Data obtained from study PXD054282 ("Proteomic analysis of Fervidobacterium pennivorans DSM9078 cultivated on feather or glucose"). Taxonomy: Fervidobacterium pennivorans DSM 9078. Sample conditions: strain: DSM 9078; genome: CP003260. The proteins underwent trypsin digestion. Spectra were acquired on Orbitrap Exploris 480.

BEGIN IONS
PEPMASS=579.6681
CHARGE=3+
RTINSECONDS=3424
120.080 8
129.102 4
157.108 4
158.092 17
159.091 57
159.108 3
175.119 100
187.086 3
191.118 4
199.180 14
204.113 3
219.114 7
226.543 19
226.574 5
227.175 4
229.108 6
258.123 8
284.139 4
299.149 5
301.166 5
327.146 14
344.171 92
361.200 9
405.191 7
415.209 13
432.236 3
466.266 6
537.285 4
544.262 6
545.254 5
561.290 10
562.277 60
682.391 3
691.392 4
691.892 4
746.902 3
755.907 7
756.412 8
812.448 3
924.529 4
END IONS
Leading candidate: LIESIEKLEEHLKR, probability 0.60; or LLESIEKLEEHLKR, probability 0.30
The I/L forms fit the peaks equally well.
Fragment annotation, taking the likeliest candidate: y1-H2O = 157.108; y1-NH3 = 158.092; y1 = 175.119; a2 = 199.180; b2 = 227.175; y5 = 682.391; y11++ = 691.392; y11++ 13C = 691.892; y12-H2O++ = 746.902; y12++ = 755.907; y12++ 13C = 756.412; y13++ = 812.448; y7 = 924.529